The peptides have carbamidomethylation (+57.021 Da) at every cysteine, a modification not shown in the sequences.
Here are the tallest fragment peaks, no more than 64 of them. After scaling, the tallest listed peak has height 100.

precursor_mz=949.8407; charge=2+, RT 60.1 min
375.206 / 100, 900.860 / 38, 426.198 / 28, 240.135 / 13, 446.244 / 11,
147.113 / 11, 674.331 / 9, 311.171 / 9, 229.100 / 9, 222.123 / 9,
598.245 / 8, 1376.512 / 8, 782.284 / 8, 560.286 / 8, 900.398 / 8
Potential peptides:
1. [Gln->pyro-Glu]-QKADGDDS[Phospho]DDDNNAPMK 0.99
Modifications: cyclisation to pyroglutamate on the N-terminus and phosphorylation on S8
Monoisotopic mass: 1897.6673 Da
Matched intensity: 92%
Bonds covered: 9 of 16
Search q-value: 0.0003
From protein: 26S rRNA (cytosine-C(5))-methyltransferase nsun-1 (nsun-1, Q9TYV5)
Organism: Caenorhabditis elegans
Neutral mass: 1897.667 Da
Residues whose order the peaks leave open: Q1-K2, G5-D6, D7-D11, P15-M16
Assigned peaks:
147.11 y1
375.21 y3
446.24 y4
560.29 y5
674.33 y6
240.14 b2
311.17 b3
426.20 b4
598.25 b6
222.12 b2-H2O
900.86 precursor-H3PO4++
229.10 int PM

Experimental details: The analysed material came from Caenorhabditis elegans. Sample conditions: material: whole animals, neuronal proteins labelled by TurboID; genotype: pan-neuronal pkc-1(A160E) gain of function; pan-neuronal TurboID; time: young adult; extract: streptavidin-enriched proteins, phosphopeptides. Protease for the digest: trypsin. Tandem mass spectra were obtained on Q Exactive HF by means of HCD fragmentation.